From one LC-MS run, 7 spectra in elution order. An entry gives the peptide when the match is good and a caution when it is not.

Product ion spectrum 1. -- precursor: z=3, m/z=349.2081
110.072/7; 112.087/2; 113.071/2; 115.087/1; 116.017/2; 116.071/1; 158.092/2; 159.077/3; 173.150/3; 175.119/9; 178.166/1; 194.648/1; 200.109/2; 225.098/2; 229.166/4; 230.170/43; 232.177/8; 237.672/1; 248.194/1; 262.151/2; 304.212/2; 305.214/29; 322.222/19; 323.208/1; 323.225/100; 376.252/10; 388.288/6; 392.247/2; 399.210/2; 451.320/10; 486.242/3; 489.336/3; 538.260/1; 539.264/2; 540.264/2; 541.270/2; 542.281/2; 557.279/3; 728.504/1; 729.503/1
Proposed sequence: [TMTpro]-AIASHSR - 90%
Explained peaks:
110.072/7 <immonium H>; 112.087/2 <immonium R-NH3>; 113.071/2 <unassigned>; 115.087/1 <unassigned>; 116.017/2 <unassigned>; 116.071/1 <unassigned>; 158.092/2 <y(1)-NH3>; 159.077/3 <unassigned>; 173.150/3 <unassigned>; 175.119/9 <y(1)>; 178.166/1 <unassigned>; 194.648/1 <unassigned>; 200.109/2 <y(3) 2+>; 225.098/2 <unassigned>; 229.166/4 <unassigned>; 230.170/43 <unassigned>; 232.177/8 <unassigned>; 237.672/1 <unassigned>; 248.194/1 <unassigned>; 262.151/2 <y(2)>; 304.212/2 <unassigned>; 305.214/29 <cleaved tag>; 322.222/19 <unassigned>; 323.208/1 <unassigned>; 323.225/100 <unassigned>; 376.252/10 <b(1)>; 388.288/6 <unassigned>; 392.247/2 <unassigned>; 399.210/2 <y(3)>; 451.320/10 <unassigned>; 486.242/3 <y(4)>; 489.336/3 <b(2)>; 538.260/1 <unassigned>; 539.264/2 <y(5)-H2O>; 540.264/2 <unassigned>; 541.270/2 <unassigned>; 542.281/2 <unassigned>; 557.279/3 <y(5)>; 728.504/1 <unassigned>; 729.503/1 <unassigned>

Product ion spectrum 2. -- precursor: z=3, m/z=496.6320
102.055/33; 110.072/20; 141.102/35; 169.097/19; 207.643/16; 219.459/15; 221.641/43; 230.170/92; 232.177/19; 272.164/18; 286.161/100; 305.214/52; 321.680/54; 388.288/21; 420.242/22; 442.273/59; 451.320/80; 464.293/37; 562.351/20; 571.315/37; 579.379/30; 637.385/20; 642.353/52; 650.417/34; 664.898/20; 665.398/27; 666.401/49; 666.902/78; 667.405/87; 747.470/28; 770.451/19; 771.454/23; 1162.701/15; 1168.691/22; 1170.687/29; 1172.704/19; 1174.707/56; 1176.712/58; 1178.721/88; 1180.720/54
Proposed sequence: [TMTpro]-HEAVPAQK[TMTpro] - 99%
Explained peaks:
102.055/33 <immonium E>; 110.072/20 <immonium H>; 141.102/35 <unassigned>; 169.097/19 <unassigned>; 207.643/16 <unassigned>; 219.459/15 <unassigned>; 221.641/43 <b(1) 2+>; 230.170/92 <unassigned>; 232.177/19 <unassigned>; 272.164/18 <unassigned>; 286.161/100 <b(2) 2+>; 305.214/52 <cleaved tag>; 321.680/54 <b(3) 2+>; 388.288/21 <unassigned>; 420.242/22 <unassigned>; 442.273/59 <b(1)>; 451.320/80 <y(1)>; 464.293/37 <unassigned>; 562.351/20 <y(2)-NH3>; 571.315/37 <b(2)>; 579.379/30 <y(2)>; 637.385/20 <unassigned>; 642.353/52 <b(3)>; 650.417/34 <y(3)>; 664.898/20 <unassigned>; 665.398/27 <unassigned>; 666.401/49 <unassigned>; 666.902/78 <unassigned>; 667.405/87 <unassigned>; 747.470/28 <y(4)>; 770.451/19 <unassigned>; 771.454/23 <unassigned>; 1162.701/15 <unassigned>; 1168.691/22 <unassigned>; 1170.687/29 <unassigned>; 1172.704/19 <unassigned>; 1174.707/56 <unassigned>; 1176.712/58 <unassigned>; 1178.721/88 <unassigned>; 1180.720/54 <unassigned>

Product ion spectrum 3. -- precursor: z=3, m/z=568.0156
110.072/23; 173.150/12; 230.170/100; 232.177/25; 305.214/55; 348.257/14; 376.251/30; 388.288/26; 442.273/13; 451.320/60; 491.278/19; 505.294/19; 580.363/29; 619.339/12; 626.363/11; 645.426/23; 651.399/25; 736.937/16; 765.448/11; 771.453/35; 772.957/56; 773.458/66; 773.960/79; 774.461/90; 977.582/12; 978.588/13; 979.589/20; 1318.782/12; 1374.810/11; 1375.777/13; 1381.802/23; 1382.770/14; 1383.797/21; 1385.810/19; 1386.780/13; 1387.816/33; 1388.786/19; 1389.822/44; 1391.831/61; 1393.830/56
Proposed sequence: [TMTpro]-AENK[TMTpro]AEK[TMTpro] - 99%
Explained peaks:
110.072/23 <unassigned>; 173.150/12 <unassigned>; 230.170/100 <unassigned>; 232.177/25 <unassigned>; 305.214/55 <cleaved tag>; 348.257/14 <a(1)>; 376.251/30 <b(1)>; 388.288/26 <unassigned>; 442.273/13 <unassigned>; 451.320/60 <y(1)>; 491.278/19 <unassigned>; 505.294/19 <b(2)>; 580.363/29 <y(2)>; 619.339/12 <b(3)>; 626.363/11 <b(6) 2+>; 645.426/23 <unassigned>; 651.399/25 <y(3)>; 736.937/16 <unassigned>; 765.448/11 <unassigned>; 771.453/35 <unassigned>; 772.957/56 <unassigned>; 773.458/66 <unassigned>; 773.960/79 <unassigned>; 774.461/90 <unassigned>; 977.582/12 <unassigned>; 978.588/13 <unassigned>; 979.589/20 <unassigned>; 1318.782/12 <unassigned>; 1374.810/11 <unassigned>; 1375.777/13 <unassigned>; 1381.802/23 <unassigned>; 1382.770/14 <unassigned>; 1383.797/21 <unassigned>; 1385.810/19 <unassigned>; 1386.780/13 <unassigned>; 1387.816/33 <unassigned>; 1388.786/19 <unassigned>; 1389.822/44 <unassigned>; 1391.831/61 <unassigned>; 1393.830/56 <unassigned>

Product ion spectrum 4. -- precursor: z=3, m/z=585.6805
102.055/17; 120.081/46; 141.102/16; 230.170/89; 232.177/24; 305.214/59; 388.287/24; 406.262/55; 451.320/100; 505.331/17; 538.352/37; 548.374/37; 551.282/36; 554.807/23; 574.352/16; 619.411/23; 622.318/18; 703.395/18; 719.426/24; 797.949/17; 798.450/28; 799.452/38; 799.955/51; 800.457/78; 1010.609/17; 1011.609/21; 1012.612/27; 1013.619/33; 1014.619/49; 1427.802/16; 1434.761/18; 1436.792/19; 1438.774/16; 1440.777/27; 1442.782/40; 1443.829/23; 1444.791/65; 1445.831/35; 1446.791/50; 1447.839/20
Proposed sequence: [TMTpro]-AASGREELVSK[TMTpro] - 60%
Explained peaks:
102.055/17 <immonium E>; 120.081/46 <unassigned>; 141.102/16 <unassigned>; 230.170/89 <unassigned>; 232.177/24 <unassigned>; 305.214/59 <cleaved tag>; 388.287/24 <unassigned>; 406.262/55 <unassigned>; 451.320/100 <y(1)>; 505.331/17 <unassigned>; 538.352/37 <y(2)>; 548.374/37 <unassigned>; 551.282/36 <unassigned>; 554.807/23 <unassigned>; 574.352/16 <unassigned>; 619.411/23 <y(3)-H2O>; 622.318/18 <unassigned>; 703.395/18 <unassigned>; 719.426/24 <unassigned>; 797.949/17 <unassigned>; 798.450/28 <unassigned>; 799.452/38 <unassigned>; 799.955/51 <unassigned>; 800.457/78 <unassigned>; 1010.609/17 <unassigned>; 1011.609/21 <unassigned>; 1012.612/27 <unassigned>; 1013.619/33 <unassigned>; 1014.619/49 <unassigned>; 1427.802/16 <unassigned>; 1434.761/18 <unassigned>; 1436.792/19 <unassigned>; 1438.774/16 <unassigned>; 1440.777/27 <unassigned>; 1442.782/40 <unassigned>; 1443.829/23 <unassigned>; 1444.791/65 <unassigned>; 1445.831/35 <unassigned>; 1446.791/50 <unassigned>; 1447.839/20 <unassigned>

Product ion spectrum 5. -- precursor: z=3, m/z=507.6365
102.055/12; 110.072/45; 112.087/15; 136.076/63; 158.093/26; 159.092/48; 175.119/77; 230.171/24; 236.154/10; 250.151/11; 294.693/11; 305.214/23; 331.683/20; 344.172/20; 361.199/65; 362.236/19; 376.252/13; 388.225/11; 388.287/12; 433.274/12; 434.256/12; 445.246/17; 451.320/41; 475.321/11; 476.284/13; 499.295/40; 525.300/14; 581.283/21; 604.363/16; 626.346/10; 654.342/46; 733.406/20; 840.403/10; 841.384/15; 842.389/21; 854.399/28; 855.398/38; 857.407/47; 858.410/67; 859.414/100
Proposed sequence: [TMTpro]-AVEELSHK[TMTpro] - 90%
Explained peaks:
102.055/12 <immonium E>; 110.072/45 <immonium H>; 112.087/15 <unassigned>; 136.076/63 <unassigned>; 158.093/26 <unassigned>; 159.092/48 <unassigned>; 175.119/77 <unassigned>; 230.171/24 <unassigned>; 236.154/10 <unassigned>; 250.151/11 <unassigned>; 294.693/11 <y(2) 2+>; 305.214/23 <cleaved tag>; 331.683/20 <unassigned>; 344.172/20 <unassigned>; 361.199/65 <unassigned>; 362.236/19 <unassigned>; 376.252/13 <b(1)>; 388.225/11 <unassigned>; 388.287/12 <unassigned>; 433.274/12 <unassigned>; 434.256/12 <unassigned>; 445.246/17 <unassigned>; 451.320/41 <y(1)>; 475.321/11 <b(2)>; 476.284/13 <unassigned>; 499.295/40 <unassigned>; 525.300/14 <unassigned>; 581.283/21 <unassigned>; 604.363/16 <b(3)>; 626.346/10 <unassigned>; 654.342/46 <unassigned>; 733.406/20 <b(4)>; 840.403/10 <unassigned>; 841.384/15 <unassigned>; 842.389/21 <unassigned>; 854.399/28 <unassigned>; 855.398/38 <unassigned>; 857.407/47 <unassigned>; 858.410/67 <unassigned>; 859.414/100 <unassigned>

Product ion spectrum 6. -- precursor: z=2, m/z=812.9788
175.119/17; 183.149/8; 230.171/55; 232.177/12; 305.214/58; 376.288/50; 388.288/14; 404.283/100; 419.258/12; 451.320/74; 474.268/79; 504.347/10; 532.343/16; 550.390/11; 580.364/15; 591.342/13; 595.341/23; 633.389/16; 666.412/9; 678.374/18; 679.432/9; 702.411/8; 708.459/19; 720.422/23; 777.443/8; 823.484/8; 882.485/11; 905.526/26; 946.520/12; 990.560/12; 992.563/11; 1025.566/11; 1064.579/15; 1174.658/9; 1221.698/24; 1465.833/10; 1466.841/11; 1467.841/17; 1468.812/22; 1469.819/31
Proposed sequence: [TMTpro]-GGLTSPEVEK[TMTpro] - 90%
Explained peaks:
175.119/17 <unassigned>; 183.149/8 <unassigned>; 230.171/55 <unassigned>; 232.177/12 <unassigned>; 305.214/58 <cleaved tag>; 376.288/50 <unassigned>; 388.288/14 <unassigned>; 404.283/100 <unassigned>; 419.258/12 <b(2)>; 451.320/74 <y(1)>; 474.268/79 <unassigned>; 504.347/10 <a(3)>; 532.343/16 <b(3)>; 550.390/11 <unassigned>; 580.364/15 <y(2)>; 591.342/13 <unassigned>; 595.341/23 <y(8)-NH3 2+>; 633.389/16 <b(4)>; 666.412/9 <unassigned>; 678.374/18 <unassigned>; 679.432/9 <y(3)>; 702.411/8 <b(5)-H2O>; 708.459/19 <unassigned>; 720.422/23 <b(5)>; 777.443/8 <unassigned>; 823.484/8 <unassigned>; 882.485/11 <unassigned>; 905.526/26 <y(5)>; 946.520/12 <b(7)>; 990.560/12 <unassigned>; 992.563/11 <y(6)>; 1025.566/11 <unassigned>; 1064.579/15 <unassigned>; 1174.658/9 <unassigned>; 1221.698/24 <unassigned>; 1465.833/10 <unassigned>; 1466.841/11 <unassigned>; 1467.841/17 <unassigned>; 1468.812/22 <unassigned>; 1469.819/31 <unassigned>

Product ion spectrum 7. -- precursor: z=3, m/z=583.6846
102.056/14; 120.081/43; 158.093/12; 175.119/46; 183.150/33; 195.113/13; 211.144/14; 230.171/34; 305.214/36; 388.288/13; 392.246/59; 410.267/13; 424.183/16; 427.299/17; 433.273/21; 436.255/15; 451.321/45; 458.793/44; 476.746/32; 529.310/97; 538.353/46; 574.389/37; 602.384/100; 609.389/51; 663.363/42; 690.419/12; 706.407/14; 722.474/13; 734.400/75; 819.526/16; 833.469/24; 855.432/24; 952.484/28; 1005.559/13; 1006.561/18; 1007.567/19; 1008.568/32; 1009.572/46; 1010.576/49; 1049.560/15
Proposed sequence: [TMTpro]-QTEAVPPIASK[TMTpro] - 99%
Source protein: Probable elongation factor 1-gamma 1 (At1g09640, O04487); Organism: Arabidopsis thaliana
Explained peaks:
102.056/14 <immonium E>; 120.081/43 <unassigned>; 158.093/12 <unassigned>; 175.119/46 <unassigned>; 183.150/33 <unassigned>; 195.113/13 <unassigned>; 211.144/14 <unassigned>; 230.171/34 <unassigned>; 305.214/36 <cleaved tag>; 388.288/13 <unassigned>; 392.246/59 <unassigned>; 410.267/13 <y(5) 2+>; 424.183/16 <unassigned>; 427.299/17 <unassigned>; 433.273/21 <b(1)>; 436.255/15 <unassigned>; 451.321/45 <y(1)>; 458.793/44 <y(6) 2+>; 476.746/32 <unassigned>; 529.310/97 <unassigned>; 538.353/46 <y(2)>; 574.389/37 <unassigned>; 602.384/100 <unassigned>; 609.389/51 <y(3)>; 663.363/42 <b(3)>; 690.419/12 <unassigned>; 706.407/14 <a(4)>; 722.474/13 <y(4)>; 734.400/75 <b(4)>; 819.526/16 <y(5)>; 833.469/24 <b(5)>; 855.432/24 <unassigned>; 952.484/28 <unassigned>; 1005.559/13 <unassigned>; 1006.561/18 <unassigned>; 1007.567/19 <unassigned>; 1008.568/32 <unassigned>; 1009.572/46 <b(7)-H2O>; 1010.576/49 <b(7)-H2O M+1>; 1049.560/15 <unassigned>

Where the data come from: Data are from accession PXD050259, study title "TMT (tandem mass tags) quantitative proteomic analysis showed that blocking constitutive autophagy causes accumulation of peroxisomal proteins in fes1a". The sample was sourced from Arabidopsis thaliana. Experimental condition: material: seedlings; medium: MS solid medium. Enzyme: trypsin. Run on Q Exactive HF, fragmented with HCD.